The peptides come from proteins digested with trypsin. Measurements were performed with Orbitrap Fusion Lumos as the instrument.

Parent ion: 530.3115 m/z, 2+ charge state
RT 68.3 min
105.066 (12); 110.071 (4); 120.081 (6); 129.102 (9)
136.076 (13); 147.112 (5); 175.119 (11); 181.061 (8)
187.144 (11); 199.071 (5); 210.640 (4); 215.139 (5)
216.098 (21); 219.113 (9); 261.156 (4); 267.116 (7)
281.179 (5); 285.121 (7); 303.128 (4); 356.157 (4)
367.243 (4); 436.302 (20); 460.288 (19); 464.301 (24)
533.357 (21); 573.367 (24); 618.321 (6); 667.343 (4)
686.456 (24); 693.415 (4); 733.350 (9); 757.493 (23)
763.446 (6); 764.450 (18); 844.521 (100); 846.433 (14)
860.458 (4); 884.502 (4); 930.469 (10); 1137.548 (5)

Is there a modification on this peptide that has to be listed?
No modification to report.

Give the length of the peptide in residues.
10 amino acid residues.

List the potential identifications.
{"SQSALLSVVR": "99%"}

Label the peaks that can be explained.
175.119 y1
199.071 b2-NH3
216.098 b2
285.121 b3-H2O
303.128 b3
356.157 b4-H2O
460.288 y4
573.367 y5
686.456 y6
757.493 y7
844.521 y8

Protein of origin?
MICOS complex subunit (g.16531, A0A1B6H1I0, Cuerna arida), residues 65 to 74; it is shared, with other genes numbering 1.

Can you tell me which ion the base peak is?
The ion observed at m/z 844.521 is y8. It represents the last 8 residues (SALLSVVR), charge 1+.

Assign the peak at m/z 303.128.
Identity of m/z 303.128: b3 - the first 3 residues (SQS), charge 1+.